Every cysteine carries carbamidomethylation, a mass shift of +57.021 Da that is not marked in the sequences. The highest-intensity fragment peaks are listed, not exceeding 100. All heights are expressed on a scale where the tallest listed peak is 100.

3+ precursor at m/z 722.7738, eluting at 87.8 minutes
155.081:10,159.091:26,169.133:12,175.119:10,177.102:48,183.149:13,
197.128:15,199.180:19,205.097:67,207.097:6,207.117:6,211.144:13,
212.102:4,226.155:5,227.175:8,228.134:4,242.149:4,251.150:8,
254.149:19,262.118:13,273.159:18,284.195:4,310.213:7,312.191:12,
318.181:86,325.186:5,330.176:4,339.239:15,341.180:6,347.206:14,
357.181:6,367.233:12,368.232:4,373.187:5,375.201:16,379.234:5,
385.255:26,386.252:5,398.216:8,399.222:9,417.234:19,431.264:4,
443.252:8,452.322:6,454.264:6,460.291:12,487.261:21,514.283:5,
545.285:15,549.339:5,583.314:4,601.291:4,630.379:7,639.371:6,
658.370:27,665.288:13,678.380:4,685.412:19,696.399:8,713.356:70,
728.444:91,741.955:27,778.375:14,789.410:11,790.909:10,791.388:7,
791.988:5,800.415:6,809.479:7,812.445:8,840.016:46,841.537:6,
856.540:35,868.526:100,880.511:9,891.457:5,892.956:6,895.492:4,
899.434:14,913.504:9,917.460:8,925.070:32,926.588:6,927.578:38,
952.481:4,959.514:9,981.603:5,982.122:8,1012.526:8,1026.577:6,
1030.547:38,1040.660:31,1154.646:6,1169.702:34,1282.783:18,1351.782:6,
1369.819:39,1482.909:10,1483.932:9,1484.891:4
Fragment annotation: y1 = 175.119, y3 = 385.255, y6 = 728.444, y7 = 856.540, y8 = 927.578, y9 = 1040.660, y10 = 1169.702, y11 = 1282.783, y12 = 1369.819, y12++ = 685.412, y13 = 1482.909, y13++ = 741.955, y15++ = 840.016, y16++ = 868.526, y17++ = 925.070, y18++ = 981.603, b2 = 205.097, b3 = 318.181, b4 = 431.264, y3-NH3 = 368.232, a2 = 177.102, internal GP = 155.081, internal PV-CO = 169.133, internal PI-CO = 183.149, internal PV = 197.128, internal LL-CO = 199.180, internal PI = 211.144, internal KP = 226.155, internal LL = 227.175, internal GPV = 254.149, internal LLG = 284.195, internal PVI = 310.213, internal LGPV = 367.233, internal ISLE = 443.252, internal PVISLE = 639.371
First choice: GFLLGPVISLELAKPFVPIR
Confidence: 0.99
Mods: none
Calculated monoisotopic mass: 2165.2976 Da
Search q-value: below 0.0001
Protein: Adenine phosphoribosyltransferase (100118164, A0A7M7HAH9)
Stretches of unproven order: G1-F2, P6-V7, P15-V17, P18-I19

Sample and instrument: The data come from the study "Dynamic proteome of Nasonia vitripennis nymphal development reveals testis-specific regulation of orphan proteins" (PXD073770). The biological source of the sample is Nasonia vitripennis. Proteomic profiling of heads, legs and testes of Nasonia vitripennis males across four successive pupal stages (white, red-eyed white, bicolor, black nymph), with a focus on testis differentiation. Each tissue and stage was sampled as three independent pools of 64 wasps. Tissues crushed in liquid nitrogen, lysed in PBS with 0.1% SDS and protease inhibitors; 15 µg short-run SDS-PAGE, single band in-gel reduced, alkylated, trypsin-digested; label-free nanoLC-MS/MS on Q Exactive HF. Proteins were cut into peptides with trypsin. The instrument in this experiment was Q Exactive HF.